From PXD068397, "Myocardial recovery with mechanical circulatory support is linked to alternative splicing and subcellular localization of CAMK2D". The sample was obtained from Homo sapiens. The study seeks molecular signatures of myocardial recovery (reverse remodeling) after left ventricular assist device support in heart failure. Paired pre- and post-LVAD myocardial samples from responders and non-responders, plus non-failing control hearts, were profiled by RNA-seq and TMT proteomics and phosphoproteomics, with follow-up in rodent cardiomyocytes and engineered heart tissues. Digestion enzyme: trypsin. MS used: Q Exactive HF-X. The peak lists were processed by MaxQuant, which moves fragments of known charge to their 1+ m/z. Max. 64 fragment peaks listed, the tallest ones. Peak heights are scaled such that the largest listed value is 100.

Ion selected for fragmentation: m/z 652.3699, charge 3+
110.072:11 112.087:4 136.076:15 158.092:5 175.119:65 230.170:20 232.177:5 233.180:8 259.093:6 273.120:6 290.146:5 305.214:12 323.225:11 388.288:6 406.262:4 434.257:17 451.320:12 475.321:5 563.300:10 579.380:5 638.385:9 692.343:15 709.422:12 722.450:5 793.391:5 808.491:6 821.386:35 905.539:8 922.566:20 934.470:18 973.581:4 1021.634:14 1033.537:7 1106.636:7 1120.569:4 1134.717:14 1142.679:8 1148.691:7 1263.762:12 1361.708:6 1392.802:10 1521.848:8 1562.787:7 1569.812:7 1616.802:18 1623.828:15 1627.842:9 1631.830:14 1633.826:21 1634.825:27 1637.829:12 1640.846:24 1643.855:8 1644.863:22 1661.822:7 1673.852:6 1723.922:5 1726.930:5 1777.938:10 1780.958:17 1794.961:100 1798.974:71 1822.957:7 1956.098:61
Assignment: (+304.21)-EEEELVSLK(+304.21)DR
Match confidence: 0.99
Modified residues: a TMTpro tag on the N-terminus and a TMTpro tag on K9; Formula: C72[13C]14H145N17[15N]4O29; Error: +0.5 ppm; Cleavages seen: 10 of 10; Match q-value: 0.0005; Precursor neutral mass: 1954.088 Da
Peak assignments: y1 +R at 175.119, y2 +D at 290.146, y3 +K(+304.21) at 722.450, y5 +SL at 922.566, y6 +V at 1021.634, y7 +L at 1134.717, y8 +E at 1263.762, y9 +E at 1392.802, y10 +E at 1521.848, b1 +(+304.21)-E at 434.257, b2 +E at 563.300, b3 +E at 692.343, b4 +E at 821.386, b5 +L at 934.470, b6 +V at 1033.537, b7 +S at 1120.569, y1-NH3 at 158.092, y2-NH3 at 273.120, y5-NH3 at 905.539, a1 at 406.262, a4 at 793.391, imm. R-NH3 at 112.087, intact tag at 305.214